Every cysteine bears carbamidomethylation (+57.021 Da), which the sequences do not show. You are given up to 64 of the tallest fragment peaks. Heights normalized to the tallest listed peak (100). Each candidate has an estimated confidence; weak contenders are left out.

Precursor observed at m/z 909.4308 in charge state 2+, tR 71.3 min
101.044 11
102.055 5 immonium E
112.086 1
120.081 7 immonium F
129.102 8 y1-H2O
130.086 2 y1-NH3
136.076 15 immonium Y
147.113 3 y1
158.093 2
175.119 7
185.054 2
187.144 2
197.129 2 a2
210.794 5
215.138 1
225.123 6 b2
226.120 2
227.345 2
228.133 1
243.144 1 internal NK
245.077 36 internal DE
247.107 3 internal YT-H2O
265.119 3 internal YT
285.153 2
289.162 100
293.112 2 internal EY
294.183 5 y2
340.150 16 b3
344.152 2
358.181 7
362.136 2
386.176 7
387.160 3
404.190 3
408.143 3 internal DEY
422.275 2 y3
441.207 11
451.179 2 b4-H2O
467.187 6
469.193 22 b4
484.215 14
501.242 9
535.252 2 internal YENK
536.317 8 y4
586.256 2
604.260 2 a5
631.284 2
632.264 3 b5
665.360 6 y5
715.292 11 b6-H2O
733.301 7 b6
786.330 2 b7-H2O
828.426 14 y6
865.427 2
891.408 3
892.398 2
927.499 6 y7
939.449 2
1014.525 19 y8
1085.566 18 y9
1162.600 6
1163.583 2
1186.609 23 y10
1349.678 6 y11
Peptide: (-17.03)-QLDEYTASVYENKFK [99%]
Formula: C83H120N18O28
Precursor mass error: -2.7 ppm
Share of listed intensity explained: 55%
Species: Clostridioides difficile
Precursor neutral mass: 1816.847 Da
Residues the ladder does not order: Q1-L2

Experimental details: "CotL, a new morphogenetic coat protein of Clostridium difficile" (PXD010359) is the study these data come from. Sample species: Clostridioides difficile 630. Recorded for this sample: strain: 630; material: spores; extract: total spore proteins, urea 8 M. Protease: trypsin. Recorded with HCD fragmentation (instrument: Q Exactive HF).